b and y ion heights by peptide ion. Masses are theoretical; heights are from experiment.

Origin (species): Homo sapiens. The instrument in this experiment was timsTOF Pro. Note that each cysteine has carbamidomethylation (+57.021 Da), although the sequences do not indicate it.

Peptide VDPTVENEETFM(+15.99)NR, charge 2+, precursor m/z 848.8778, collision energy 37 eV
289.162 | 852 "y2"
413.203 | 528 "b4"
436.197 | 556 "y3"
512.271 | 815 "b5"
583.266 | 463 "y4"
641.314 | 1000 "b6"
684.313 | 574 "y5"
813.356 | 213 "y6"
884.400 | 639 "b8"
1013.442 | 204 "b9"
1056.442 | 556 "y8"
1114.490 | 611 "b10"
1185.484 | 537 "y9"
1284.552 | 500 "y10"

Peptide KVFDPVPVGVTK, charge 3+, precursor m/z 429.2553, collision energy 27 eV
300.689 | 616 "y6^2"
347.229 | 323 "y3"
375.239 | 1000 "b3"
404.250 | 573 "y4"
490.266 | 634 "b4"
503.319 | 384 "y5"
587.319 | 476 "b5"
600.372 | 665 "y6"
686.387 | 451 "b6"

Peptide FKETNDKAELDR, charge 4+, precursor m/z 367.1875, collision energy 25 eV
276.171 | 318 "b2"
290.146 | 484 "y2"
403.230 | 395 "y3"
405.213 | 713 "b3"
480.741 | 605 "y8^2"
532.256 | 229 "b9^2"
532.273 | 1000 "y4"
603.310 | 376 "y5"
731.405 | 287 "y6"
735.331 | 427 "b6"
846.432 | 255 "y7"
863.426 | 433 "b7"
960.474 | 191 "y8"

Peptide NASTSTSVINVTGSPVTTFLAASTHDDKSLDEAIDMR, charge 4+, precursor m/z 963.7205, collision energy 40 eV
306.159 | 659 "y2"
374.167 | 174 "b4"
461.199 | 242 "b5"
562.247 | 545 "b6"
605.308 | 288 "y5"
646.811 | 1000 "y11^2"
649.279 | 439 "b7"
748.347 | 500 "b8"
861.431 | 477 "b9"
902.413 | 318 "y16^2"
937.931 | 68 "y17^2"
962.461 | 530 "y8"
994.473 | 674 "y18^2"
1074.543 | 500 "b11"
1267.116 | 455 "y23^2"
1389.666 | 455 "y26^2"

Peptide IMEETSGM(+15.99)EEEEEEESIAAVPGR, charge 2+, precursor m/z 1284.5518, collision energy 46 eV
245.132 | 503 "b2"
329.193 | 582 "y3"
374.174 | 516 "b3"
428.262 | 1000 "y4"
499.299 | 869 "y5"
503.217 | 516 "b4"
570.336 | 458 "y6"
604.265 | 784 "b5"
683.420 | 163 "y7"
691.297 | 235 "b6"
748.318 | 196 "b7"
770.452 | 412 "y8"
899.495 | 248 "y9"
1024.396 | 242 "b9"
1028.537 | 458 "y10"
1153.439 | 65 "b10"
1157.580 | 373 "y11"
1286.622 | 170 "y12"
1415.665 | 235 "y13"

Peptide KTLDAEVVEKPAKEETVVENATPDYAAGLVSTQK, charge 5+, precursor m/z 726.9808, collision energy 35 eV
275.171 | 702 "y2"
343.234 | 532 "b3"
376.219 | 742 "y3"
458.261 | 347 "b4"
463.251 | 89 "y4"
493.264 | 839 "b9^2"
529.298 | 153 "b5"
562.320 | 903 "y5"
625.325 | 1000 "y12^2"
641.356 | 774 "b12^2"
658.341 | 177 "b6"
675.404 | 331 "y6"
732.425 | 863 "y7"
757.409 | 734 "b7"
803.462 | 387 "y8"
834.446 | 686 "b15^2"
856.477 | 363 "b8"
874.499 | 331 "y9"
884.970 | 484 "b16^2"
934.504 | 557 "b17^2"
985.520 | 298 "b9"
1037.563 | 145 "y10"
1048.560 | 492 "b19^2"
1141.100 | 541 "b21^2"
1191.624 | 403 "b22^2"
1249.642 | 266 "y12"

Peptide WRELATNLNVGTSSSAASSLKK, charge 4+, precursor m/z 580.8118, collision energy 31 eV
275.208 | 514 "y2"
343.188 | 459 "b2"
379.203 | 1000 "b6^2"
388.292 | 377 "y3"
475.324 | 719 "y4"
483.267 | 534 "y10^2"
492.767 | 171 "b8^2"
562.301 | 856 "y12^2"
562.356 | 294 "y5"
585.314 | 555 "b4"
633.393 | 747 "y6"
656.352 | 322 "b5"
668.857 | 665 "y14^2"
704.430 | 486 "y7"
757.399 | 171 "b6"
765.389 | 62 "b14^2"
791.462 | 637 "y8"
868.463 | 609 "y18^2"
871.442 | 329 "b7"
878.494 | 384 "y9"
965.526 | 336 "y10"
984.526 | 541 "b8"
1066.574 | 199 "y11"
1098.569 | 418 "b9"
1123.595 | 308 "y12"
1336.707 | 294 "y14"

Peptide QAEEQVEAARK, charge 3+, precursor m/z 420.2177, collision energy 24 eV
337.203 | 1000 "y6^2"
374.251 | 599 "y3"
401.233 | 916 "y7^2"
445.288 | 542 "y4"
458.188 | 866 "b4"
574.331 | 937 "y5"
586.247 | 430 "b5"
673.399 | 338 "y6"
801.458 | 345 "y7"

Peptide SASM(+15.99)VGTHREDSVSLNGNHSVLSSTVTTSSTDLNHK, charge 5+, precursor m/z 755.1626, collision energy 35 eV
284.172 | 268 "y2"
364.190 | 406 "y6^2"
393.144 | 257 "b4"
398.215 | 249 "y3"
407.706 | 402 "y7^2"
451.222 | 257 "y8^2"
492.212 | 176 "b5"
501.746 | 218 "y9^2"
511.299 | 682 "y4"
536.746 | 375 "b10^2"
549.234 | 218 "b6"
552.270 | 460 "y10^2"
594.259 | 479 "b11^2"
626.326 | 774 "y5"
637.775 | 525 "b12^2"
650.281 | 429 "b7"
687.309 | 238 "b13^2"
727.373 | 410 "y6"
730.825 | 364 "b14^2"
787.340 | 226 "b8"
787.367 | 433 "b15^2"
814.405 | 770 "y7"
872.900 | 280 "b17^2"
901.437 | 1000 "y8"
1002.485 | 533 "y9"
1041.967 | 276 "b20^2"
1072.484 | 306 "b10"
1091.501 | 341 "b21^2"
1103.533 | 326 "y10"
1148.043 | 383 "b22^2"
1191.559 | 349 "b23^2"
1202.601 | 410 "y11"
1350.657 | 322 "y26^2"

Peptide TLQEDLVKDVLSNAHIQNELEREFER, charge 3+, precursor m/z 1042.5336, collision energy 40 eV
343.198 | 287 "b3"
433.212 | 232 "y6^2"
472.240 | 225 "b4"
571.309 | 212 "b10^2"
587.267 | 113 "b5"
700.351 | 372 "b6"
731.868 | 188 "y11^2"
799.420 | 242 "b7"
800.397 | 239 "y12^2"
835.916 | 157 "y13^2"
865.416 | 208 "y6"
936.453 | 246 "y15^2"
1042.530 | 812 "y17^2"
1042.542 | 1000 "b9"
1100.043 | 273 "y18^2"
1164.091 | 218 "y19^2"
1195.614 | 249 "b21^2"
1213.625 | 136 "y20^2"
1221.586 | 290 "y9"
1270.167 | 249 "y21^2"
1392.202 | 222 "y23^2"

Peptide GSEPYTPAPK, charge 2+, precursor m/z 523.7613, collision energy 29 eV
244.166 | 485 "y2"
315.203 | 691 "y3"
371.156 | 321 "b4"
412.255 | 455 "y4"
513.303 | 467 "y5"
534.219 | 267 "b5"
676.366 | 1000 "y6"
773.419 | 727 "y7"
902.462 | 279 "y8"

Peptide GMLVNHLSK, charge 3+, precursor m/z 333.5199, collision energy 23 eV
302.153 | 1000 "b3"
347.229 | 855 "y3"
405.745 | 732 "y7^2"
484.288 | 907 "y4"
598.331 | 825 "y5"
697.399 | 546 "y6"